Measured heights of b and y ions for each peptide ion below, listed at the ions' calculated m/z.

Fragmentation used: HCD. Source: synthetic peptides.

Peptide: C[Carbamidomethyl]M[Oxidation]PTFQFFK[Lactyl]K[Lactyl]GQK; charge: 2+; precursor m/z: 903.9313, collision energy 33
147.113 313 y1
332.193 435 y3
532.309 520 y4
732.425 503 y5
750.398 264 y11^2
879.493 435 y6
1026.562 521 y7
1154.620 324 y8
1301.689 274 y9
1402.737 249 y10
1499.789 999 y11

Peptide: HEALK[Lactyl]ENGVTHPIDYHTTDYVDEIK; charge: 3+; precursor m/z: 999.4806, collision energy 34
147.113 643 y1
260.197 359 y2
267.109 999 b2
338.146 436 b3
451.230 256 b4
504.266 235 y4
766.398 241 y6
1083.520 309 y9
1151.569 410 b10
1197.553 307 b20^2
1708.807 429 y14

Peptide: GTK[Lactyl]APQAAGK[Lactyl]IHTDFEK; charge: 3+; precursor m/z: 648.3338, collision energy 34
147.113 383 y1
159.076 82 b2
276.155 169 y2
359.193 620 b3
423.224 314 y3
430.230 215 b4
538.251 159 y4
609.312 122 y10^2
639.298 269 y5
644.830 178 y11^2
708.859 78 y12^2
757.386 999 y13^2
776.357 553 y6
792.904 149 y14^2
889.441 314 y7
1089.557 138 y8
1146.579 522 y9
1217.616 554 y10
1288.653 885 y11
1416.712 70 y12

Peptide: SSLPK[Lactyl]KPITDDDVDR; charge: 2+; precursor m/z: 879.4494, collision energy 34
175.071 33 b2
175.119 151 y1
288.155 18 b3
290.146 13 y2
385.208 13 b4
389.214 108 y3
504.241 122 y4
523.243 14 y9^2
585.324 17 b5
587.291 41 y10^2
619.268 82 y5
687.349 21 y11^2
734.295 20 y6
735.875 187 y12^2
835.343 38 y7
948.427 22 y8
1045.480 999 y9
1173.575 159 y10
1373.691 57 y11
1470.743 150 y12

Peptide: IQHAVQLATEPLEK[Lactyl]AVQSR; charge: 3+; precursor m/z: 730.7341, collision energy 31
175.119 235 y1
242.150 95 b2
262.151 195 y2
275.161 11 b5^2
339.190 93 b6^2
379.209 136 b3
380.719 65 y6^2
390.210 355 y3
395.732 79 b7^2
431.251 56 b8^2
450.246 193 b4
481.775 49 b9^2
489.278 349 y4
501.783 28 y8^2
546.296 44 b10^2
549.314 213 b5
550.309 999 y9^2
560.315 490 y5
594.822 27 b11^2
614.830 10 y10^2
665.354 46 y11^2
677.373 307 b6
757.415 19 y13^2
760.431 402 y6
790.457 205 b7
821.444 17 y14^2
861.494 185 b8
889.474 572 y7
962.542 110 b9
1002.558 157 y8
1091.584 119 b10
1099.611 872 y9
1188.637 4 b11
1228.653 84 y10
1301.721 4 b12
1329.701 114 y11
1400.738 19 y12
1430.764 29 b13

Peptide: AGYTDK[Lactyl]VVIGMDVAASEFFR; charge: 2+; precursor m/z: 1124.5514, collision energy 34
175.119 348 y1
469.256 101 y3
508.204 66 b5
708.320 154 b6
807.388 174 b7
906.457 115 b8
926.473 341 y8
1041.500 193 y9
1172.541 109 y10
1229.562 999 y11
1342.646 515 y12
1441.714 597 y13
1540.783 231 y14

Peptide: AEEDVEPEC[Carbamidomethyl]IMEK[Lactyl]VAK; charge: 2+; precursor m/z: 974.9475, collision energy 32
147.113 224 y1
201.087 999 b2
218.150 158 y2
317.218 152 y3
330.130 360 b3
445.157 695 b4
517.334 284 y4
544.225 363 b5
646.377 186 y5
673.268 116 b6
770.320 25 b7
777.417 326 y6
874.908 17 y14^2
890.502 123 y7
899.363 5 b8
901.895 4 b15^2

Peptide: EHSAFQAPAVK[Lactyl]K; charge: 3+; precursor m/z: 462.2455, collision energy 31
147.113 150 y1
213.093 12 b4^2
267.109 117 b2
286.627 48 b5^2
307.697 674 y5^2
343.216 42 y6^2
347.229 300 y2
350.656 94 b6^2
354.141 74 b3
386.175 59 b7^2
407.245 54 y7^2
425.178 139 b4
434.701 28 b8^2
446.297 202 y3
517.334 258 y4
572.246 352 b5
614.387 999 y5
685.424 209 y6
700.305 278 b6
771.342 139 b7
868.395 34 b8
1038.500 3 b10

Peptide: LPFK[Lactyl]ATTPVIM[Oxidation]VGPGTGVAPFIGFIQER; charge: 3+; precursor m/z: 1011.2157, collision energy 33
175.119 68 y1
211.144 39 b2
304.162 24 y2
358.213 35 b3
432.220 47 y3
464.761 34 b8^2
514.295 30 b9^2
545.304 60 y4
553.803 51 y9^2
558.329 67 b4
570.837 65 b10^2
629.366 95 b5
644.354 70 b11^2
692.373 38 y5
722.399 20 b13^2
730.413 43 b6
749.394 278 y6
794.928 45 y15^2
823.438 20 y16^2
831.461 182 b7
862.478 119 y7
928.514 11 b8
1009.547 111 y8
1027.582 392 b9
1106.599 999 y9
1140.666 130 b10
1177.636 619 y10
1276.705 124 y11
1287.702 69 b11
1333.726 324 y12
1386.770 48 b12
1434.774 86 y13
1443.792 52 b13
1491.795 46 y14
1588.848 254 y15
1645.870 182 y16
1744.938 40 y17

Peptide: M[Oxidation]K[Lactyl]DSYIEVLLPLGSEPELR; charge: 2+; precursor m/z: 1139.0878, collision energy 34
175.119 215 y1
288.203 116 y2
348.159 192 b2
463.186 190 b3
514.298 269 y4
550.218 92 b4
713.281 47 b5
730.373 25 y6
787.394 72 y7
826.365 50 b6
955.408 63 b7
997.531 999 y9
1110.615 263 y10
1223.699 292 y11
1322.768 152 y12
1451.810 212 y13
1564.895 128 y14
1727.958 40 y15
1814.990 34 y16
1930.017 22 y17

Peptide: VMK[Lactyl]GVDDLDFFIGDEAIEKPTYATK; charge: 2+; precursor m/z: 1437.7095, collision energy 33
147.113 82 y1
231.116 144 b2
319.198 122 y3
431.232 284 b3
482.261 164 y4
488.254 227 b4
587.322 134 b5
680.361 999 y6
808.456 427 y7
817.376 95 b7
937.499 225 y8
1250.663 154 y11
1422.711 437 y13
1535.795 234 y14